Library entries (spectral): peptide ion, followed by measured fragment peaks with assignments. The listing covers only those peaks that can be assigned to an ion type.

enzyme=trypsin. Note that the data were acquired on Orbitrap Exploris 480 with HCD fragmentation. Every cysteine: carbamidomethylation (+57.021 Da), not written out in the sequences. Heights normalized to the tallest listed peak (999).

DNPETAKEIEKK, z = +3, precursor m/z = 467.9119
102.055	62	imm(E)
129.102	462	y1-H2O
130.086	104	y1-NH3
147.113	219	y1
199.108	134	internal PE-CO
202.082	152	a2
212.067	137	b2-H2O
213.051	195	b2-NH3
227.103	160	internal PE
230.077	251	b2
257.198	21	y2-H2O
275.208	163	y2
314.687	25	y5-H2O++
328.150	50	internal PET
386.241	19	y3-H2O
391.555	161	y10+++
399.187	26	internal PETA
404.251	41	y3
423.259	22	y7++
462.237	41	precursor-NH3+++
464.777	28	y8-H2O++
473.782	112	y8++
517.335	61	y4
527.280	24	internal PETAK
529.298	61	y9-H2O++
538.303	104	y9++
577.825	140	y10-H2O++
586.830	999	y10++
628.307	38	b11++
628.368	25	y5-H2O
646.377	70	y5
656.326	29	internal PETAKE
774.472	45	y6
845.511	47	y7
946.556	155	y8
1075.600	50	y9
Assignment confidence: firm

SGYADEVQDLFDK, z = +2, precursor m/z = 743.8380
117.066	16	a2
120.081	24	imm(F)
129.102	34	y1-H2O
130.086	23	y1-NH3
136.076	999	imm(Y)
145.061	30	b2
147.113	52	y1
187.071	15	internal AD
193.097	38	internal GY-CO
201.123	10	internal EV-CO
207.113	58	internal YA-CO
221.092	28	internal GY
229.118	11	internal EV
235.108	50	internal YA
244.093	14	internal QD
244.129	12	y2-H2O
245.077	30	internal DE
262.139	96	y2
263.102	32	internal FD
290.113	18	b3-H2O
292.129	12	internal GYA
308.124	322	b3
316.114	27	internal ADE
343.160	17	internal VQD
344.144	19	internal DEV
350.134	38	internal YAD
351.166	19	a4
357.176	23	internal EVQ
361.151	11	b4-H2O
379.161	63	b4
407.156	12	internal GYAD
409.208	132	y3
415.181	17	internal ADEV
472.203	15	internal DEVQ
476.178	43	b5-H2O
479.178	12	internal YADE
494.188	40	b5
522.292	86	y4
595.237	13	a6
605.220	34	b6-H2O
623.230	30	b6
637.320	103	y5
704.288	11	b7-H2O
722.298	19	b7
734.834	14	precursor-H2O++
747.367	25	y6-H2O
748.353	54	y6-NH3
765.377	185	y6
864.446	201	y7
965.385	12	b9
975.477	29	y8-H2O
993.489	145	y8
1090.503	19	y9-H2O
1108.515	385	y9
1161.545	17	y10-H2O
1162.533	14	y10-NH3
1179.552	350	y10
1342.619	14	y11
Assignment confidence: firm

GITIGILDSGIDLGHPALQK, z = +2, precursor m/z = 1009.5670
110.071	52	imm(H)
129.102	77	y1-H2O
130.086	56	y1-NH3
143.118	209	a2
147.113	121	y1
171.113	219	b2
187.144	145	internal IT-CO
215.139	116	internal IT
254.150	375	b3-H2O
257.160	63	y2-H2O
258.145	103	y2-NH3
272.160	722	b3
275.171	140	y2
284.196	111	internal IGI
357.249	123	a4
367.233	281	b4-H2O
385.244	155	b4
388.255	99	y3
410.239	50	internal PALQ
414.271	140	a5
424.255	392	b5-H2O
442.266	355	b5
527.355	192	a6
537.339	392	b6-H2O
555.350	297	b6
556.346	999	y5
640.438	49	a7
650.422	83	b7-H2O
668.432	61	b7
693.405	128	y6
732.398	110	y14++
750.426	274	y7
788.938	54	y15++
789.441	68	y15++ 13C
817.449	188	y16++
817.951	206	y16++ 13C
863.509	309	y8
873.991	135	y17++
924.515	137	y18++
978.536	346	y9
1000.567	55	precursor-H2O++
1001.066	83	precursor-H2O++ 13C
1091.620	110	y10
1148.642	337	y11
1235.675	471	y12
1332.697	52	y13-H2O
1350.701	650	y13
1445.778	73	y14-H2O
1462.791	149	b15
1463.786	753	y14
1576.870	95	y15
1633.890	321	y16
Assignment confidence: firm

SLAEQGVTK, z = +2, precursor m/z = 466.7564
101.071	19	imm(Q)
129.102	35	y1-H2O
130.086	11	y1-NH3
147.113	31	y1
157.134	28	internal LA-CO
173.092	22	internal AE-CO
173.129	999	a2
185.128	18	internal LA
201.087	37	internal AE
201.123	286	b2
230.149	11	y2-H2O
248.160	61	y2
272.160	32	b3
285.156	14	internal QGV
329.146	14	internal AEQ
347.229	18	y3
386.167	40	internal AEQG
386.203	11	internal QGVT
404.250	68	y4
514.300	17	y5-H2O
515.283	32	y5-NH3
532.309	87	y5
586.284	13	b6
643.341	35	y6-H2O
661.352	131	y6
714.378	28	y7-H2O
715.368	15	y7-NH3
732.389	711	y7
845.466	12	y8
Assignment confidence: firm

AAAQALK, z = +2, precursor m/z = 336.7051
101.071	82	imm(Q)
115.087	999	a2
129.102	533	y1-H2O
130.086	136	y1-NH3
143.082	641	b2
147.113	311	y1
186.124	41	a3
200.103	192	internal AQ
214.119	98	b3
242.186	33	y2-H2O
260.197	134	y2
265.668	29	y5++
271.140	370	internal AAQ
301.187	41	y6++
313.186	52	internal QAL
331.234	212	y3
342.177	103	b4
384.225	56	internal AQAL
441.282	35	y4-H2O
442.266	101	y4-NH3
459.296	89	y4
513.303	22	y5-NH3
530.330	976	y5
601.367	502	y6
Assignment confidence: firm